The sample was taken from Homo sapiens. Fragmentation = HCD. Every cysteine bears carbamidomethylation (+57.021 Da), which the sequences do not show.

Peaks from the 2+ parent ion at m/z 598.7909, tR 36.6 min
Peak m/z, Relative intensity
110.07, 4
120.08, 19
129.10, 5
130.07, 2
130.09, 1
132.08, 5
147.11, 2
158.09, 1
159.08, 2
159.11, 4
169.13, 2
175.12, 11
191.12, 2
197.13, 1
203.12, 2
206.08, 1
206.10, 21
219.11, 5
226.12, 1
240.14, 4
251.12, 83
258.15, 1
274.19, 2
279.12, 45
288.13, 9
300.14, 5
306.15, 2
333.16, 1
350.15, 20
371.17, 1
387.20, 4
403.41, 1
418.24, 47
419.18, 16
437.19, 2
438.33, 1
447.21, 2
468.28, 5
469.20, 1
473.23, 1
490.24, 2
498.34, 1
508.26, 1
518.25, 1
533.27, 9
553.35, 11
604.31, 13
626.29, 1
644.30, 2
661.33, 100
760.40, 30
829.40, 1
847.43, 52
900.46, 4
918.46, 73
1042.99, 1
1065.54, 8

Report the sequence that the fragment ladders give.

Converting the precursor at m/z 598.7909 (2+) to neutral mass gives 1195.567 Da.

Take water plus a proton (19.018) as the start and read the y series from the C-terminus:
y1 175.12: +156.10 = R
y2 274.19: +99.07 = V
y4 418.24: +144.05 = a mass that would fit G + S
y5 533.27: +115.03 = D
y6 604.31: +71.04 = A
y7 661.33: +57.02 = G
y8 760.40: +99.07 = V
y9 847.43: +87.03 = S
y10 918.46: +71.03 = A
y11 1065.54: +147.08 = F
Mass difference, last y ion to MH+: 131.03 = M

b ions in order from the N-terminus, measured from a proton (1.007):
b2 279.12: +278.11 = a mass that would fit F + M
b3 350.15: +71.03 = A
b4 437.19: +87.04 = S

Combined: MFASVGAD[144.05]VR. These steps give only the mass of each gap.

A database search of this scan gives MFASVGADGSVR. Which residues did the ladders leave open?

144.05 = GS (calculated 144.053)
Its calculated mass is 1195.566 Da, and the precursor gives 1195.567.

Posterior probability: 0.99
Peak identities:
120.08	Imm-F
158.09	y1-NH3
159.08	internal AS
175.12	y1
191.12	internal FA-CO
219.11	internal FA
240.14	internal ASV-H2O
251.12	a2
258.15	internal ASV
274.19	y2
279.12	b2
288.13	internal FAS-H2O
306.15	internal FAS
350.15	b3
418.24	y4
419.18	b4-H2O
437.19	b4
518.25	b5-H2O
533.27	y5
604.31	y6
644.30	y7-NH3
661.33	y7
760.40	y8
847.43	y9
900.46	y10-H2O
918.46	y10
1065.54	y11